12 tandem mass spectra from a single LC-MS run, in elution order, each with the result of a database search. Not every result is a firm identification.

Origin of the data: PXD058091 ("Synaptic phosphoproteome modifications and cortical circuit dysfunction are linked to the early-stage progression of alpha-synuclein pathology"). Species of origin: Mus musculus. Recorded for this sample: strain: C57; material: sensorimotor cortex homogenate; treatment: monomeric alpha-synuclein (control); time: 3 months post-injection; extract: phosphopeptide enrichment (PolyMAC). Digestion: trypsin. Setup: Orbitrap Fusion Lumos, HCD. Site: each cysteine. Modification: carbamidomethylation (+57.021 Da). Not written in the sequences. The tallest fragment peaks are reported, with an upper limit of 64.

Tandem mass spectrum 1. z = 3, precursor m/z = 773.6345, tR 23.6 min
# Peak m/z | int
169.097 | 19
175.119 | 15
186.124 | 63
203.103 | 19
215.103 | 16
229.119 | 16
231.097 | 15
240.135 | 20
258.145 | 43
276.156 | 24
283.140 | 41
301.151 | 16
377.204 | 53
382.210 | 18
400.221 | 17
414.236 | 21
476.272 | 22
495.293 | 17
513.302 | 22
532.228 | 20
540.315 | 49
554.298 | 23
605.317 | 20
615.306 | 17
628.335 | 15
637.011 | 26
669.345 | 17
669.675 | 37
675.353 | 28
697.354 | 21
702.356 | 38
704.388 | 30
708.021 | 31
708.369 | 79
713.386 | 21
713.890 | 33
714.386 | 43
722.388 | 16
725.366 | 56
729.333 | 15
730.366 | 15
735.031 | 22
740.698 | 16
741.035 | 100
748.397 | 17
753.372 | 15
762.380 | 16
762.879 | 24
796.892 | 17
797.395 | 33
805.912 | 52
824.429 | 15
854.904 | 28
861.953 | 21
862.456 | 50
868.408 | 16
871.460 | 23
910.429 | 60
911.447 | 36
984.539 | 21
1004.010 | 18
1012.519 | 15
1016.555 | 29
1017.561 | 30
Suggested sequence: TEARSS[Phospho]DEENGPPSS[Phospho]PDLDR - 0.40; or TEARS[Phospho]SDEENGPPSS[Phospho]PDLDR - 0.25; or TEARSS[Phospho]DEENGPPS[Phospho]SPDLDR - 0.10; or TEARS[Phospho]SDEENGPPS[Phospho]SPDLDR - 0.05
Fragment annotation under the best match: 175.119 [y1]; 615.306 [y5]; 532.228 [y9++]; 231.097 [b2]; 868.408 [y8-H3PO4]; 203.103 [a2]

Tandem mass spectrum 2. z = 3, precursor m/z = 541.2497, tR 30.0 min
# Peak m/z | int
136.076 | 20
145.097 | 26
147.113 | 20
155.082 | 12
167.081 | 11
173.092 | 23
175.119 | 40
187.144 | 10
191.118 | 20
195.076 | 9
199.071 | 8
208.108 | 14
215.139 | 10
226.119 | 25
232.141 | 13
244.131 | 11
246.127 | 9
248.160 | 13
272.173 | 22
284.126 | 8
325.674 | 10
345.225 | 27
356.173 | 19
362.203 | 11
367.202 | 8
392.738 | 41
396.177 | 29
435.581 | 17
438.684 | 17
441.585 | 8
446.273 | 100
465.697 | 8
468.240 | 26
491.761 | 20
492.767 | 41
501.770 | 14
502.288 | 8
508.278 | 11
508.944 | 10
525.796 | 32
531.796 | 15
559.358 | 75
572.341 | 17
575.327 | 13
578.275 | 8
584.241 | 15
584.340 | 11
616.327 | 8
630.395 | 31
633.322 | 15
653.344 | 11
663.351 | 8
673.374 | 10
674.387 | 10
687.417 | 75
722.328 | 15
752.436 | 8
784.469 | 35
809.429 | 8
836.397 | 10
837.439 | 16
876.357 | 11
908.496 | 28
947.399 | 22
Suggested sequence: GSHSQSSS[Phospho]PGALTLGR - 0.55; or GSHSQSS[Phospho]SPGALTLGR - 0.20; or GSHS[Phospho]QSSSPGALTLGR - 0.10; or GSHSQS[Phospho]SSPGALTLGR - 0.05
Fragment annotation under the best match: 175.119 [y1]; 232.141 [y2]; 345.225 [y3]; 446.273 [y4]; 559.358 [y5]; 630.395 [y6]; 687.417 [y7]; 784.469 [y8]; 392.738 [y8++]; 584.241 [b6]; 226.119 [internal PGA]

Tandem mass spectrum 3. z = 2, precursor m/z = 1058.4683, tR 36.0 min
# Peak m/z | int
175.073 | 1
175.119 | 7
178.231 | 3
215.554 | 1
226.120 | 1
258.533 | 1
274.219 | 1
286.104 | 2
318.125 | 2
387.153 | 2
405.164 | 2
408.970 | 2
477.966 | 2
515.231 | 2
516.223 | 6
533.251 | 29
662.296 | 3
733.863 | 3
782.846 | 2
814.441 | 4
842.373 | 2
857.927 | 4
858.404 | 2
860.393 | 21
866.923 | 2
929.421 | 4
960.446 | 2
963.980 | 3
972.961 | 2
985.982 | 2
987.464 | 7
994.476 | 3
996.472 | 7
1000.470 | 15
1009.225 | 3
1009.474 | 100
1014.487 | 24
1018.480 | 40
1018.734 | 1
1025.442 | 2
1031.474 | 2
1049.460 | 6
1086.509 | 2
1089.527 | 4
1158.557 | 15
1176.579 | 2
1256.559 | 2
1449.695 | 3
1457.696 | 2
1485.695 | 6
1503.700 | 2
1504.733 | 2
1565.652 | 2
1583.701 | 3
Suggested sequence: SSETFGPAGVRS[Phospho]PTEPTCR - 0.98
Precursor mass error: +6.1 ppm
Fragment annotation: 175.119 [y1]; 533.251 [y4]; 662.296 [y5]; 860.393 [y7]; 782.846 [y14++]; 175.073 [b2]; 405.164 [b4]; 1089.527 [b11]; 1583.701 [b15]; 318.125 [y2-NH3]; 515.231 [y4-H2O]; 516.223 [y4-NH3]; 842.373 [y7-H2O]; 929.421 [y8-H3PO4]; 733.863 [y14-H3PO4++]; 857.927 [y16-H3PO4++]; 286.104 [b3-H2O]; 387.153 [b4-H2O]; 1158.557 [b12-H3PO4]; 1485.695 [b15-H3PO4]; 1565.652 [b15-H2O]; 1009.474 [precursor-H3PO4++]; 1049.460 [precursor-H2O++]; 226.120 [internal GPA]

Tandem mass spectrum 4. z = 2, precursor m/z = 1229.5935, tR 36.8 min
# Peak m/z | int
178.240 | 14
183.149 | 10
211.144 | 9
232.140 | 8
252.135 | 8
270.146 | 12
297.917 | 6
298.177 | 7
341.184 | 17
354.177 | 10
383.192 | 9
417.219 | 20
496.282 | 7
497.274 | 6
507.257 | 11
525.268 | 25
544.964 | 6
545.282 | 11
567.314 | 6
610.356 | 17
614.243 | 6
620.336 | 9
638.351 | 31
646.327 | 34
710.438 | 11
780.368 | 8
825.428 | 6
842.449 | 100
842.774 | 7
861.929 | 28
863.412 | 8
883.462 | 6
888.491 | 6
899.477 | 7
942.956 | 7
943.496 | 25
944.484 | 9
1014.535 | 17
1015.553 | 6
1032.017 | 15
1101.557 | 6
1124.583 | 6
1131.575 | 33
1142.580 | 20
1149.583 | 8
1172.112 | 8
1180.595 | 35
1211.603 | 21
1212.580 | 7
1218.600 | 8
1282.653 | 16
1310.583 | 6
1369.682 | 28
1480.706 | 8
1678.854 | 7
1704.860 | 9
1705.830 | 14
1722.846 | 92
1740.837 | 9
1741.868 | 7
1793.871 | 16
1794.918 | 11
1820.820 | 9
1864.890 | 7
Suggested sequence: LPSPTAAPQQSAS[Phospho]QATPVTQGQGR - 0.98
Precursor mass error: +3.1 ppm
Fragment annotation: 232.140 [y2]; 417.219 [y4]; 545.282 [y5]; 646.327 [y6]; 842.449 [y8]; 943.496 [y9]; 1014.535 [y10]; 1142.580 [y11]; 1820.820 [y17]; 211.144 [b2]; 298.177 [b3]; 496.282 [b5]; 567.314 [b6]; 638.351 [b7]; 1149.583 [b12]; 825.428 [y8-NH3]; 1124.583 [y11-H2O]; 1211.603 [y12-H3PO4]; 1282.653 [y13-H3PO4]; 1369.682 [y14-H3PO4]; 1722.846 [y17-H3PO4]; 861.929 [y17-H3PO4++]; 1032.017 [y21-H3PO4++]; 620.336 [b7-H2O]; 1131.575 [b12-H2O]; 1218.600 [b13-H3PO4]; 183.149 [a2]; 610.356 [a7]; 1180.595 [precursor-H3PO4++]; 252.135 [internal PTA-H2O]; 270.146 [internal PTA]; 341.184 [internal PTAA]; 354.177 [internal PQQ]; 383.192 [internal PSPT]; 525.268 [internal PSPTAA]

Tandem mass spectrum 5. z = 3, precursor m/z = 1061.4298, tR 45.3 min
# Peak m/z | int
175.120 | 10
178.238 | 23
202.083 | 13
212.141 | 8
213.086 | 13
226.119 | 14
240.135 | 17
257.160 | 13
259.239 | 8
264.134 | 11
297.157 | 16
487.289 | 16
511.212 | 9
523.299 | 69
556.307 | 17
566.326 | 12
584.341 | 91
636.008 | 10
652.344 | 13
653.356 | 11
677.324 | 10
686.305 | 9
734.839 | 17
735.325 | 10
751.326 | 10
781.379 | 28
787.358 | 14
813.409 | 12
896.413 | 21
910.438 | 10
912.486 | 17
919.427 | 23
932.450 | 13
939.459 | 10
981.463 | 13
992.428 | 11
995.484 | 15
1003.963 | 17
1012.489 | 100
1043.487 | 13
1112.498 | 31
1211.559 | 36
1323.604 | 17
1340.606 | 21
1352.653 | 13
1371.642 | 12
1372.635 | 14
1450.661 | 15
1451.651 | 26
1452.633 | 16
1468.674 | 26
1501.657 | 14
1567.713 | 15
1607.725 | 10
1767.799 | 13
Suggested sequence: GGSLGCQTETDPDTQS[Phospho]PPYMGATS[Phospho]PPKDK - 0.35; or GGSLGCQTET[Phospho]DPDTQSPPYMGATS[Phospho]PPKDK - 0.05; or GGSLGCQTETDPDTQS[Phospho]PPY[Phospho]MGATSPPKDK - 0.05
Fragment annotation under the best match: 487.289 [y4]; 584.341 [y5]; 686.305 [y12++]; 1468.674 [y13]; 734.839 [y13++]; 202.083 [b3]; 566.326 [y5-H2O]; 653.356 [y6-H3PO4]; 1450.661 [y13-H2O]; 297.157 [b4-H2O]

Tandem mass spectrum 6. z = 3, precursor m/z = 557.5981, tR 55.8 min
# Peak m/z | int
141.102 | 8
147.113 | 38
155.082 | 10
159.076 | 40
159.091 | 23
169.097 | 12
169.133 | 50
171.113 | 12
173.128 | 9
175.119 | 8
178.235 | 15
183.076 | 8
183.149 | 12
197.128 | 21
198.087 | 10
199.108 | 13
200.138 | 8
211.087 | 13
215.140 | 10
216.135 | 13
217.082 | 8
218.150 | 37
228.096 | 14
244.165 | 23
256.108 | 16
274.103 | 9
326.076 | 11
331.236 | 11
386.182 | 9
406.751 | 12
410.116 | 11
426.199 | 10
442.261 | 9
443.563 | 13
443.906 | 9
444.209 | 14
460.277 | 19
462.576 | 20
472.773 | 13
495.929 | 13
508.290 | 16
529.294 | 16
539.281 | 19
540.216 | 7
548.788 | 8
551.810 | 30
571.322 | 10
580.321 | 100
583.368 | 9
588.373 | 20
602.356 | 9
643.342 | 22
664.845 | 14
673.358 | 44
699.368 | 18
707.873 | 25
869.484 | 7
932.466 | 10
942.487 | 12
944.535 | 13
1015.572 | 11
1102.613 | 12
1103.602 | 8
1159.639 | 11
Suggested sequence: SAS[Phospho]WGSADQLKEIAK - 0.90; or S[Phospho]ASWGSADQLKEIAK - 0.05
Precursor mass error: +0.7 ppm
Fragment annotation under the best match: 147.113 [y1]; 218.150 [y2]; 331.236 [y3]; 460.277 [y4]; 588.373 [y5]; 944.535 [y8]; 472.773 [y8++]; 1015.572 [y9]; 508.290 [y9++]; 1102.613 [y10]; 551.810 [y10++]; 1159.639 [y11]; 580.321 [y11++]; 673.358 [y12++]; 159.076 [b2]; 326.076 [b3]; 200.138 [y2-H2O]; 442.261 [y4-H2O]; 406.751 [y7-NH3++]; 571.322 [y11-H2O++]; 664.845 [y12-NH3++]; 707.873 [y13-H3PO4++]; 228.096 [b3-H3PO4]; 274.103 [internal SAD]; 159.091 [immonium W]

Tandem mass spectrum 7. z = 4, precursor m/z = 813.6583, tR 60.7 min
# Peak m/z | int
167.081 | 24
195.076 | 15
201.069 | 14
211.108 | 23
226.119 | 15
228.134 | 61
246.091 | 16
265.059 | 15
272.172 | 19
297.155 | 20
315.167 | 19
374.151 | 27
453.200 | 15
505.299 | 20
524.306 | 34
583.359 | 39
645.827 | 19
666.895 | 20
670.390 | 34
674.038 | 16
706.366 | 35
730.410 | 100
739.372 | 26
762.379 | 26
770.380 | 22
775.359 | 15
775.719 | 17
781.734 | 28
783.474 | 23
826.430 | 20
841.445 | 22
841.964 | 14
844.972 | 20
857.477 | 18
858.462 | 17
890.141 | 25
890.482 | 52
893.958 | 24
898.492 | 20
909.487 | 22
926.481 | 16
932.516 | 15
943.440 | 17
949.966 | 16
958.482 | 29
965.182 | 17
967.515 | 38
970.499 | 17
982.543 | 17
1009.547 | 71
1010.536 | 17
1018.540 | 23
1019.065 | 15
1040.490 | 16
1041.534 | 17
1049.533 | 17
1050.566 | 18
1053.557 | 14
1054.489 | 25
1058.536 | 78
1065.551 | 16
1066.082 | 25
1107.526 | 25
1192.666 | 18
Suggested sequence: MNQLLSRT[Phospho]PALS[Phospho]PQRPLTTQQPQSGTLK - 0.50; or MNQLLS[Phospho]RTPALS[Phospho]PQRPLTTQQPQSGTLK - 0.30; or MNQLLS[Phospho]RT[Phospho]PALSPQRPLTTQQPQSGTLK - 0.05
Fragment annotation under the best match: 505.299 [y5]; 730.410 [y7]; 858.462 [y8]; 841.964 [y15++]; 890.482 [y16++]; 246.091 [b2]; 374.151 [b3]; 841.445 [y8-NH3]; 826.430 [b7-NH3]; 926.481 [b8-H3PO4]

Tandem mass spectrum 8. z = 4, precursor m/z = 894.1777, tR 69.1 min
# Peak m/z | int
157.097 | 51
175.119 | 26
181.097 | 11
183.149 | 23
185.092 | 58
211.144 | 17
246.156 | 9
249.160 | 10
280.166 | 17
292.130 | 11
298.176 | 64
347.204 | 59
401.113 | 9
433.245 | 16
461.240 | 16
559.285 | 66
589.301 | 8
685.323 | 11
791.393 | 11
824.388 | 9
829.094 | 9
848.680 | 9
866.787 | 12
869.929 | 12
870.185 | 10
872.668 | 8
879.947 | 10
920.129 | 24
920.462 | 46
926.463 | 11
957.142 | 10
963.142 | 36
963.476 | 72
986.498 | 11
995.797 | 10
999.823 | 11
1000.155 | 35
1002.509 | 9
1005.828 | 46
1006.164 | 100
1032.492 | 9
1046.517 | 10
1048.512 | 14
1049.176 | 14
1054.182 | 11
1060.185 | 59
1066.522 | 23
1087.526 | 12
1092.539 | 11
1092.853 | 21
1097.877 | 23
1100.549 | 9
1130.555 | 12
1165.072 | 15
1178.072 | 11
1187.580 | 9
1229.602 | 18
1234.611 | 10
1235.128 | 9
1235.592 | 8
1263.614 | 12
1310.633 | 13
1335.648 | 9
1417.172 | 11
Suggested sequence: SPLYQECLLAEAEGRPLREPGSSHLGS[Phospho]PDTAR - 0.80; or SPLYQECLLAEAEGRPLREPGSS[Phospho]HLGSPDTAR - 0.05
Fragment annotation under the best match: 175.119 [y1]; 246.156 [y2]; 347.204 [y3]; 559.285 [y5]; 1235.592 [y23++]; 995.797 [y27+++]; 1092.853 [y29+++]; 185.092 [b2]; 298.176 [b3]; 461.240 [b4]; 589.301 [b5]; 685.323 [y7-H3PO4]; 1263.614 [y13-H3PO4]; 879.947 [y17-H3PO4++]; 986.498 [y19-H3PO4++]; 280.166 [b3-H2O]; 1087.526 [b9-NH3]; 157.097 [a2]; 433.245 [a4]

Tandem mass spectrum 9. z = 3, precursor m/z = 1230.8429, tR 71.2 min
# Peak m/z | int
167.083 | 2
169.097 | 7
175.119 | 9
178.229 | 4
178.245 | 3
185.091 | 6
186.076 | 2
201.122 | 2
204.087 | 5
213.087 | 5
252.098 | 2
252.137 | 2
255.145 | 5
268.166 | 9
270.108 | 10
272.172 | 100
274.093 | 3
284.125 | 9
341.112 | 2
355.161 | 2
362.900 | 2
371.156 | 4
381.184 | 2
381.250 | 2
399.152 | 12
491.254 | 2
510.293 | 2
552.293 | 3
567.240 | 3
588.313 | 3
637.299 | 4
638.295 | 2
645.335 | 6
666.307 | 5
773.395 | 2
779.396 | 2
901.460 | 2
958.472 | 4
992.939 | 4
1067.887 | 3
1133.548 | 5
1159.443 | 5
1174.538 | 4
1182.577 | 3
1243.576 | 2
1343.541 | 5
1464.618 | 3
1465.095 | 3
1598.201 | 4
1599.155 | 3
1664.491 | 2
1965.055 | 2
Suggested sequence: DPGEPAVLEGPTLPCCYGRGEEES[Phospho]EEDSYDPR - 0.60; or DPGEPAVLEGPT[Phospho]LPCCYGRGEEESEEDSYDPR - 0.10; or DPGEPAVLEGPTLPCCY[Phospho]GRGEEESEEDSYDPR - 0.10; or DPGEPAVLEGPTLPCCYGRGEEESEEDS[Phospho]YDPR - 0.05
Fragment annotation under the best match: 175.119 [y1]; 272.172 [y2]; 637.299 [y5]; 213.087 [b2]; 270.108 [b3]; 399.152 [b4]; 567.240 [b6]; 666.307 [b7]; 779.396 [b8]; 255.145 [y2-NH3]; 252.098 [b3-H2O]; 185.091 [a2]; 371.156 [a4]; 169.097 [internal PA]; 268.166 [internal PAV]; 284.125 [internal PGE]; 355.161 [internal GEPA]; 381.250 [internal PAVL]; 510.293 [internal PAVLE]

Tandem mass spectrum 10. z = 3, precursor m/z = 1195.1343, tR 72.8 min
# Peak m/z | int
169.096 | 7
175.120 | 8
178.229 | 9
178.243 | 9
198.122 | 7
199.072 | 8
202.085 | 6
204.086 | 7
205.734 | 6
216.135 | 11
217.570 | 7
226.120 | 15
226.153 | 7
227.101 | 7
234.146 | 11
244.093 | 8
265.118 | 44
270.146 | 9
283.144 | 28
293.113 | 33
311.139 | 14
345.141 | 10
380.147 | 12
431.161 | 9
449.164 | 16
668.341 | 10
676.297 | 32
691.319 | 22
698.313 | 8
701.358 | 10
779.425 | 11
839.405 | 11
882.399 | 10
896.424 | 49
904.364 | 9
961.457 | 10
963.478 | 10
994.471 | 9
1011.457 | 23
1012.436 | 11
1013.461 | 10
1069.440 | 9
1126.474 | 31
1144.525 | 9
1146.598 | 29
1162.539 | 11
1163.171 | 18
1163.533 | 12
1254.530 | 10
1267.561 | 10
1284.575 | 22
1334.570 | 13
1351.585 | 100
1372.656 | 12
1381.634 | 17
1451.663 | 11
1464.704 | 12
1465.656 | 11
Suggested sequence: FYYSEEDHGDGCS[Phospho]YTDLLPQDDGGGGGYSSVR - 0.30; or FYYS[Phospho]EEDHGDGCSYTDLLPQDDGGGGGYSSVR - 0.25; or FYYSEEDHGDGCSYT[Phospho]DLLPQDDGGGGGYSSVR - 0.15; or FYY[Phospho]SEEDHGDGCSYTDLLPQDDGGGGGYSSVR - 0.10
Fragment annotation under the best match: 175.120 [y1]; 668.341 [y6]; 839.405 [y9]; 896.424 [y10]; 1011.457 [y11]; 1126.474 [y12]; 1254.530 [y13]; 1351.585 [y14]; 676.297 [y14++]; 311.139 [b2]; 1334.570 [y14-NH3]; 1013.461 [y20-H3PO4++]; 283.144 [a2]; 380.147 [internal YSE]

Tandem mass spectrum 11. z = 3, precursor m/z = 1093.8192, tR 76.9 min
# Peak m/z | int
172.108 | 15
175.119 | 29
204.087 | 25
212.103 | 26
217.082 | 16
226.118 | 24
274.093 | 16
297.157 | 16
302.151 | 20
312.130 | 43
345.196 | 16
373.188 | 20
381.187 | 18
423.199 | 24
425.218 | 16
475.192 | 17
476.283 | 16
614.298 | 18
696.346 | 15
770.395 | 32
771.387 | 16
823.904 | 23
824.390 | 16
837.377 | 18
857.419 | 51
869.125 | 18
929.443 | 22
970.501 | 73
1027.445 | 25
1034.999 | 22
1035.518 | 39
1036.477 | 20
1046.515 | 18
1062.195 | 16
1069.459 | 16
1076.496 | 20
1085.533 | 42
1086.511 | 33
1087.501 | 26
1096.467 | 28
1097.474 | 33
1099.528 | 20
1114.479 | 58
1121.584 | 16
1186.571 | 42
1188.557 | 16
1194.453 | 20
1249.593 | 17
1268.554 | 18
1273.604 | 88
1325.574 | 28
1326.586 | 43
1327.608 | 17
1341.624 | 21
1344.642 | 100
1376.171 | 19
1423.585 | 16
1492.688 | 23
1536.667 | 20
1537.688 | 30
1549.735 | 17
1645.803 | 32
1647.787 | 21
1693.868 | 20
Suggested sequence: GSSEAS[Phospho]PSRDASPGGPGGPGFASTDISMYTLSR - 0.65; or GSS[Phospho]EASPSRDASPGGPGGPGFASTDISMYTLSR - 0.15; or GS[Phospho]SEASPSRDASPGGPGGPGFASTDISMYTLSR - 0.05
Fragment annotation under the best match: 175.119 [y1]; 476.283 [y4]; 770.395 [y6]; 857.419 [y7]; 970.501 [y8]; 1085.533 [y9]; 1186.571 [y10]; 1273.604 [y11]; 1344.642 [y12]; 1645.803 [y15]; 1327.608 [y12-NH3]; 1027.445 [b11-H3PO4]; 1114.479 [b12-H3PO4]; 1194.453 [b12-H2O]; 1268.554 [b14-H3PO4]; 1325.574 [b15-H3PO4]; 1536.667 [b18-H3PO4]; 212.103 [internal PGG]; 217.082 [internal SE]; 302.151 [internal PGF]; 373.188 [internal PGFA]; 423.199 [internal PGGPGG]; 1326.586 [b15-H3PO4 M+1]

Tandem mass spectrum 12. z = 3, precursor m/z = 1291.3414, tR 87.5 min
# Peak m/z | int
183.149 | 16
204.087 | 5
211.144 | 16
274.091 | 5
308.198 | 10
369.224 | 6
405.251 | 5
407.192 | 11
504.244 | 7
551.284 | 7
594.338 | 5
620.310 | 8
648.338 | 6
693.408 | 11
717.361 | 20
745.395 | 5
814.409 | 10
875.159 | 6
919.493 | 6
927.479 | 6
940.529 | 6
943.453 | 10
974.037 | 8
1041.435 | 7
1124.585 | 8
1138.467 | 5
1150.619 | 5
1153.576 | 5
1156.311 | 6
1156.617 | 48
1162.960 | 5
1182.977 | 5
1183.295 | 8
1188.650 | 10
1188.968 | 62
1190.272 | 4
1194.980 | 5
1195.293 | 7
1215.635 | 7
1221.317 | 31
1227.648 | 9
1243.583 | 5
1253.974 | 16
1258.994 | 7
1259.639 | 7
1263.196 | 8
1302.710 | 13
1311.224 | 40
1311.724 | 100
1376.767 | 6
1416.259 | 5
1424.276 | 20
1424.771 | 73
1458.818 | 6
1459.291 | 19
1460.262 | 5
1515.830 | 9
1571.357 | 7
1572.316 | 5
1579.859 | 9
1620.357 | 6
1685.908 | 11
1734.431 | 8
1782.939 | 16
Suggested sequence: LPPPPDQLS[Phospho]PEPPLPAAQPLTSASTLTRPEVPQPPR - 0.90
Precursor mass error: +2.6 ppm
Fragment annotation: 369.224 [y3]; 594.338 [y5]; 693.408 [y6]; 919.493 [y8]; 974.037 [y18++]; 1311.224 [y25++]; 1424.276 [y27++]; 1782.939 [y33++]; 211.144 [b2]; 308.198 [b3]; 405.251 [b4]; 745.395 [b7]; 1302.710 [y25-NH3++]; 1153.576 [b11-H3PO4]; 183.149 [a2]; 407.192 [internal PPPD]; 504.244 [internal PPPPD]; 551.284 [internal PPDQL]; 648.338 [internal PPPDQL]; 1311.724 [y25++ M+1]